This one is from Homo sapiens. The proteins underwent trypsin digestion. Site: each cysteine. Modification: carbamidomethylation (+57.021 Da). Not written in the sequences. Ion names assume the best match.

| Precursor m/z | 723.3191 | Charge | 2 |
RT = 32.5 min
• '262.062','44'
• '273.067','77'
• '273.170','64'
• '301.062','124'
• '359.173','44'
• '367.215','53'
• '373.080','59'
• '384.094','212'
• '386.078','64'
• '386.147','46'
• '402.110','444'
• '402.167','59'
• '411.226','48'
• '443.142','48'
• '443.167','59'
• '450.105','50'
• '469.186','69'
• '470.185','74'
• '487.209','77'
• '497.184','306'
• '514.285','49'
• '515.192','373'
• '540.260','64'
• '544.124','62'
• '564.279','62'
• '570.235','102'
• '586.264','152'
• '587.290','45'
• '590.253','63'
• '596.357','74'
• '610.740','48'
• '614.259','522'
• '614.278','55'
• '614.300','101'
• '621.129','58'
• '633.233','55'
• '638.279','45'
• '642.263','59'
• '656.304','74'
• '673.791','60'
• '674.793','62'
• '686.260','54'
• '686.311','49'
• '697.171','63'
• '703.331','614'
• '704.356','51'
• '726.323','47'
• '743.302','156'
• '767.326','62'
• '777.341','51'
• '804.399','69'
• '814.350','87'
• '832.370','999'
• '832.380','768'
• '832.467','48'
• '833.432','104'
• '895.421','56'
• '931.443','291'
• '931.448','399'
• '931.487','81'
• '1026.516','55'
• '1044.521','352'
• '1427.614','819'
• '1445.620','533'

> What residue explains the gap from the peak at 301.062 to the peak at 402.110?
Difference 101.048, in line with threonine (T) (residue mass 101.048).

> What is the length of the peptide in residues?
It has 11 residues.

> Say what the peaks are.
* 411.226 = y3 +TYK
* 540.260 = y4 +E
* 703.331 = y5 +Y
* 832.370 = y6 +E
* 931.443 = y7 +V
* 1044.521 = y8 +L
* 301.062 = b2 +GY(ph)
* 402.110 = b3 +T
* 515.192 = b4 +L
* 614.259 = b5 +V
* 743.302 = b6 +E
* 686.311 = y5-NH3
* 814.350 = y6-H2O
* 1026.516 = y8-H2O
* 564.279 = y9-H2O²⁺
* 384.094 = b3-H2O
* 497.184 = b4-H2O
* 273.067 = a2
* 586.264 = a5
* 1445.620 = prec

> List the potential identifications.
{"GY(ph)TLVEYETYK": "high"}

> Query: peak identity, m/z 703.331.
m/z 703.331 is identified as y5, representing the last 5 residues (YETYK), charge 1+.

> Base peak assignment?
The ion y6 accounts for m/z 832.370: the last 6 residues (EYETYK), charge 1+.